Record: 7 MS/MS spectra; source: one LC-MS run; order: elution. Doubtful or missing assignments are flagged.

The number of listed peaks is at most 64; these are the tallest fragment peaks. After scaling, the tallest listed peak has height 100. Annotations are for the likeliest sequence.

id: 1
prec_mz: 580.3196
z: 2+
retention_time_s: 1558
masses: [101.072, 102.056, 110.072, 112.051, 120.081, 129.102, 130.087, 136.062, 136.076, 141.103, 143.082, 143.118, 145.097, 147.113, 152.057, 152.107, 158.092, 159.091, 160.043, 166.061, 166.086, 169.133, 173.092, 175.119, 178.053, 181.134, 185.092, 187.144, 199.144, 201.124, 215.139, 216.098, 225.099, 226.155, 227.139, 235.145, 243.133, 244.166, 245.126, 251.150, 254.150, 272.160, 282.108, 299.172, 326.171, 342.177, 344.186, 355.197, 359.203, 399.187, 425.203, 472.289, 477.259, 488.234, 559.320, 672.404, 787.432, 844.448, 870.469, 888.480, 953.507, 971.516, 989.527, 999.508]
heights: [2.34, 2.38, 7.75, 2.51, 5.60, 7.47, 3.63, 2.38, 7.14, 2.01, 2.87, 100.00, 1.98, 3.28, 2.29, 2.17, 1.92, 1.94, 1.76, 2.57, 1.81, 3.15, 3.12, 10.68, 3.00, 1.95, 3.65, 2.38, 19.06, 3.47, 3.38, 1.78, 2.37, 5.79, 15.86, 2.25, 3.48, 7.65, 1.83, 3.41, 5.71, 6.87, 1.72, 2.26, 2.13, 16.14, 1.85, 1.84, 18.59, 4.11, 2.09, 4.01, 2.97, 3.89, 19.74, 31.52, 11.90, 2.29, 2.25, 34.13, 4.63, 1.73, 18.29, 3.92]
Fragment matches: none made
Match: no reliable match

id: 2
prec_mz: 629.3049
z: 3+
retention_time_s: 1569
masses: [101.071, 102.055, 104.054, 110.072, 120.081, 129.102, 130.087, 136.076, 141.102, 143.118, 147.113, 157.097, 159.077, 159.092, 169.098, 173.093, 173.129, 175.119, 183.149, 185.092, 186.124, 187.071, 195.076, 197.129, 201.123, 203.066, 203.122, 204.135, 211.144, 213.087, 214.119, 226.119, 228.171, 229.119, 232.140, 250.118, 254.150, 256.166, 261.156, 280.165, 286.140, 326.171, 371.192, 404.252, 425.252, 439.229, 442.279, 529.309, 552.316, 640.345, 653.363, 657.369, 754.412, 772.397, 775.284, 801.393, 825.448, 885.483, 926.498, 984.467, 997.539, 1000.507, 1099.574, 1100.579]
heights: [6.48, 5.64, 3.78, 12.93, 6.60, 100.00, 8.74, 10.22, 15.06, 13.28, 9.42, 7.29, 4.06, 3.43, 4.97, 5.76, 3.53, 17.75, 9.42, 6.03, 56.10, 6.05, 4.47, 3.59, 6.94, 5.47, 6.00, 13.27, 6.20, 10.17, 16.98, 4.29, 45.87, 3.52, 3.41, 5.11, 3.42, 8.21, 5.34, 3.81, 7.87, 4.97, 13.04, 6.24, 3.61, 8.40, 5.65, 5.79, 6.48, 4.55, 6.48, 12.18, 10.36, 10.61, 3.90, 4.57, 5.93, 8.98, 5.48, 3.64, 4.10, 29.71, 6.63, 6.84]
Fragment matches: 175.119 is y1 +R; 439.229 is y3 +YT; 552.316 is y4 +I; 653.363 is y5 +T; 754.412 is y6 +T; 825.448 is y7 +A; 926.498 is y8 +T; 997.539 is y9 +A; 203.066 is b2 +SD; 775.284 is b7; 101.071 is imm(Q); 102.055 is imm(E); 136.076 is imm(Y)
Match: SDSNQNELATATTIYTR isolated at M+1 - probable, 90%
Mods: none; Monoisotopic mass: 1883.8861 Da

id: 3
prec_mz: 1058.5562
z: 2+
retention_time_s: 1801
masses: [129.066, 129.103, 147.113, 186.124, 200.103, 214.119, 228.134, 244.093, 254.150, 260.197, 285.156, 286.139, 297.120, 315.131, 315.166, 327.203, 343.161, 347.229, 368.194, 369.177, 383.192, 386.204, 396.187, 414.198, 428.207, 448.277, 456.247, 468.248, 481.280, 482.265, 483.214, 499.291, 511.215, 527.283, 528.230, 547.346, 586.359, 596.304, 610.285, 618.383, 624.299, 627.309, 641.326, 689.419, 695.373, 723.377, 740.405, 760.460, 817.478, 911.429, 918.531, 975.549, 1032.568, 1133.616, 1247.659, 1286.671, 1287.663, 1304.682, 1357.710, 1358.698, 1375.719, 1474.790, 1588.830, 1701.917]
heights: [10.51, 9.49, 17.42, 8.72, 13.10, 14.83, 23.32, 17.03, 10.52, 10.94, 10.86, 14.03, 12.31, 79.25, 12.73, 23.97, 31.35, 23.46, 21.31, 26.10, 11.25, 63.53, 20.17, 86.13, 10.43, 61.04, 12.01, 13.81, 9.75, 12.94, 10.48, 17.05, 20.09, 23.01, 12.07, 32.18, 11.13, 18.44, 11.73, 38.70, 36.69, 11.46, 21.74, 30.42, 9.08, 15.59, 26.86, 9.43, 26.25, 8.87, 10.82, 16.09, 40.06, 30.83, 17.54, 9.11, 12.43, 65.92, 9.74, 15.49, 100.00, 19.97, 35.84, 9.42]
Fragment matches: 147.113 is y1 +K; 260.197 is y2 +L; 347.229 is y3 +S; 448.277 is y4 +T; 547.346 is y5 +V; 618.383 is y6 +A; 689.419 is y7 +A; 760.460 is y8 +A; 817.478 is y9 +G; 918.531 is y10 +T; 975.549 is y11 +G; 1032.568 is y12 +G; 1133.616 is y13 +T; 1247.659 is y14 +N; 1304.682 is y15 +G; 1375.719 is y16 +A; 1474.790 is y17 +V; 1588.830 is y18 +N; 1701.917 is y19 +I; 129.066 is b2 +AG; 200.103 is b3 +A; 315.131 is b4 +D; 414.198 is b5 +V; 527.283 is b6 +I; 641.326 is b7 +N; 129.103 is y1-18; 1286.671 is y15-18; 1287.663 is y15-17; 1357.710 is y16-18; 1358.698 is y16-17; 297.120 is b4-18; 396.187 is b5-18; 624.299 is b7-17; 386.204 is a5; 499.291 is a6; 186.124 is internal NV-28; 214.119 is internal NV; 228.134 is internal IN; 244.093 is internal GAD; 285.156 is internal NVA; 286.139 is internal ADV; 327.203 is internal VIN; 343.161 is internal GADV
Match: AGADVINVAGNTGGTGAAAVTSLK isolated at M+1 - secure, 99%
Mods: none; Monoisotopic mass: 2114.0968 Da

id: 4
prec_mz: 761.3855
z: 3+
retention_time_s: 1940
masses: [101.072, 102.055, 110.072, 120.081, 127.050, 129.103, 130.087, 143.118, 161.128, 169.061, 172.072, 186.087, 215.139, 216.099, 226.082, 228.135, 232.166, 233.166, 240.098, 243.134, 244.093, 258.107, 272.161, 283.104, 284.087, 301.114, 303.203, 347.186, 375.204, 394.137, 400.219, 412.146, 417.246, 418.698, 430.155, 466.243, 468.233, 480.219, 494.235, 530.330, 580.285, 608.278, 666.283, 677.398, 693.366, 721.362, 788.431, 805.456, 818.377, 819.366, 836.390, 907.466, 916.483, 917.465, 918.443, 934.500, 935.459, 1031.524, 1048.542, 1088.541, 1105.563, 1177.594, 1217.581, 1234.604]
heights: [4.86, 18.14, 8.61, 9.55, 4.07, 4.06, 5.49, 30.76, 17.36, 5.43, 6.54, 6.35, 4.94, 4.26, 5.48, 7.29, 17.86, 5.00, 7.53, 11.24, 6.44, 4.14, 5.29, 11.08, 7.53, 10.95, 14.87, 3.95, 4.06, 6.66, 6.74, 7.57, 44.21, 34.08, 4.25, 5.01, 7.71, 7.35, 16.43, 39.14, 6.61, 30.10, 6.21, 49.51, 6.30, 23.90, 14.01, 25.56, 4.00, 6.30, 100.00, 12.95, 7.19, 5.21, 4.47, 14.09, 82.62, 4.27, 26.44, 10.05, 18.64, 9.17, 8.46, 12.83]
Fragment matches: none made
Match: not identified

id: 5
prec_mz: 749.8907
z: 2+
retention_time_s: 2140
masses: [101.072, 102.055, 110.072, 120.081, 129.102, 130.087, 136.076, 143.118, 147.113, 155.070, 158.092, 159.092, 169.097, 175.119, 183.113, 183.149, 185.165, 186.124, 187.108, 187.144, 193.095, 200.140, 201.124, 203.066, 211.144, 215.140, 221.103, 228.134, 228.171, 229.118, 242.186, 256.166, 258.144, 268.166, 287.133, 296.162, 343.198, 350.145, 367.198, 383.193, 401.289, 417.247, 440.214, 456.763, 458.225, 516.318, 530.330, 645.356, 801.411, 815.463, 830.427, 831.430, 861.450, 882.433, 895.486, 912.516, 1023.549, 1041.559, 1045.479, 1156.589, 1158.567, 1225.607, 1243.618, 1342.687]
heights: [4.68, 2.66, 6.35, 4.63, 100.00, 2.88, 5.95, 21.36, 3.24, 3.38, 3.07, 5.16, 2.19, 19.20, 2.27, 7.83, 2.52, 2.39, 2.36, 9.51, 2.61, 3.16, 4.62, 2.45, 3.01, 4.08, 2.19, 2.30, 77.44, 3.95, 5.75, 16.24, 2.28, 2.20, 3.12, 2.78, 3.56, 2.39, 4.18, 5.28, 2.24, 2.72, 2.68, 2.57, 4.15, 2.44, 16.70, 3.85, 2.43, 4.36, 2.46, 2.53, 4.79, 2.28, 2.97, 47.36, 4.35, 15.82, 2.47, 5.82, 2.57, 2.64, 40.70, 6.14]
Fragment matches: 175.119 is y1 +R; 417.247 is y3 +LE; 530.330 is y4 +I; 645.356 is y5 +D; 815.463 is y7 +GL; 912.516 is y8 +P; 456.763 is y8^2; 1041.559 is y9 +E; 1156.589 is y10 +D; 1243.618 is y11 +S; 1342.687 is y12 +V; 256.166 is b2 +[+57.0215]-VV; 343.198 is b3 +S; 458.225 is b4 +D; 158.092 is y1-17; 287.133 is y2-17; 895.486 is y8-17; 1023.549 is y9-18; 1225.607 is y11-18; 440.214 is b4-18; 129.102 is a1; 228.171 is a2; 169.097 is internal VS-18; 187.108 is internal VS; 201.124 is internal LD-28; 203.066 is internal SD; 229.118 is internal LD; 268.166 is internal PGL; 383.193 is internal PGLD; 102.055 is imm(E)
Match: [+57.0215]-VVSDEPGLDILER - probable, 85%
Mods: carbamidomethylation on the N-terminus; Monoisotopic mass: 1497.7675 Da; From protein: tRNA-cytidine(32) 2-sulfurtransferase (ttcA, A0A291IL22)

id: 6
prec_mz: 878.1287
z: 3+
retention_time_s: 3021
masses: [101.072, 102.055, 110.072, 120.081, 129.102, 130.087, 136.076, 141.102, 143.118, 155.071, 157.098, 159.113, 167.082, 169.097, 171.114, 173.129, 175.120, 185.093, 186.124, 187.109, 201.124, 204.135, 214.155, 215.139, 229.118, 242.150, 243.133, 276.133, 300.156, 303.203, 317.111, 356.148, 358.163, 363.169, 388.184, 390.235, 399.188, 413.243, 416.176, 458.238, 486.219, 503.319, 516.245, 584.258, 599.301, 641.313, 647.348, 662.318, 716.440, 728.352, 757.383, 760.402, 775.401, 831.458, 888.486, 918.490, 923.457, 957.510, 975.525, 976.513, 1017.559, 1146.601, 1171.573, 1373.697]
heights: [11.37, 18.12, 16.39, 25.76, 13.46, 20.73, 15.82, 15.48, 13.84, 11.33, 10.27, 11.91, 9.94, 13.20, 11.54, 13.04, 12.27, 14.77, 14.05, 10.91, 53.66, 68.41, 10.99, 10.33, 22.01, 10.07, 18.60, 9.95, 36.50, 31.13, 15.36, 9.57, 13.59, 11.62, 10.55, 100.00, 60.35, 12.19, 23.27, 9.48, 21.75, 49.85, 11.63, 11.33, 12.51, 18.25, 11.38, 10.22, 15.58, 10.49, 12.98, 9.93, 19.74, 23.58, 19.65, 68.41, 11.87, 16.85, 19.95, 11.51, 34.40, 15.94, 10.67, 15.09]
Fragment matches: none made
Match: unidentified

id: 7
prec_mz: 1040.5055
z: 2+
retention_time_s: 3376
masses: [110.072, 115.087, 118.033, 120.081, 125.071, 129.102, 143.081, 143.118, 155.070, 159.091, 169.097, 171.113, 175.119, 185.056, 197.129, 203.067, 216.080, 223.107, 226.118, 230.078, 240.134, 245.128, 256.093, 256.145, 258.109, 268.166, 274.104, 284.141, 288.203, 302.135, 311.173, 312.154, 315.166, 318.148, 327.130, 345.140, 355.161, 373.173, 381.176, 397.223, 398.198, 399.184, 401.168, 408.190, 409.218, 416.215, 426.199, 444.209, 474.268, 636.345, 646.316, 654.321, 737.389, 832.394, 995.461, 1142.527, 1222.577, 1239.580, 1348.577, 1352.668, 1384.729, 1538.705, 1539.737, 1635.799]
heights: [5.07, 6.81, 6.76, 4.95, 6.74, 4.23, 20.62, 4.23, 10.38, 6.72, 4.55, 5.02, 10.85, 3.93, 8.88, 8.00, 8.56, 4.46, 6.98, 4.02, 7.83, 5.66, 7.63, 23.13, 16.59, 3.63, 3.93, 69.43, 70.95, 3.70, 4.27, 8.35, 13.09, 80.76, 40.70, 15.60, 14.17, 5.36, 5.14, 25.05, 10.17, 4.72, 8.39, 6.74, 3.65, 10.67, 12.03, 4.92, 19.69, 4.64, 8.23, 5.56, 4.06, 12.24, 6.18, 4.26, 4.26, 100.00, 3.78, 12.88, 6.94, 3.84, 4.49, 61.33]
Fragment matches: 175.119 is y1 +R; 288.203 is y2 +L; 474.268 is y4 +AD; 646.316 is y6 +GD; 832.394 is y7 +W; 995.461 is y8 +Y; 1142.527 is y9 +F; 1239.580 is y10 +P; 1352.668 is y11 +L; 1635.799 is y13 +PW; 143.081 is b2 +AA; 258.109 is b3 +D; 345.140 is b4 +S; 444.209 is b5 +V; 125.071 is b2-18; 327.130 is b4-18; 426.199 is b5-18; 115.087 is a2; 416.215 is a5; 185.056 is internal DS-18; 197.129 is internal VP; 203.067 is internal DS; 245.128 is internal PF; 256.093 is internal ADS-18; 256.145 is internal PW-28; 274.104 is internal ADS; 284.141 is internal PW; 302.135 is internal DSV; 373.173 is internal ADSV; 397.223 is internal PWL; 408.190 is internal PFY; 120.081 is imm(F); 159.091 is imm(W)
Match: AADSVPWLPFYWGDADLR isolated at M+1 - secure, 99%
Mods: none; Monoisotopic mass: 2077.9898 Da

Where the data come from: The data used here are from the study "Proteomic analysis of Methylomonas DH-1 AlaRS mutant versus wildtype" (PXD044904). Sample from Methylomonas sp. Proteolysis: trypsin. Precursors were fragmented using HCD; instrument: Q Exactive Plus.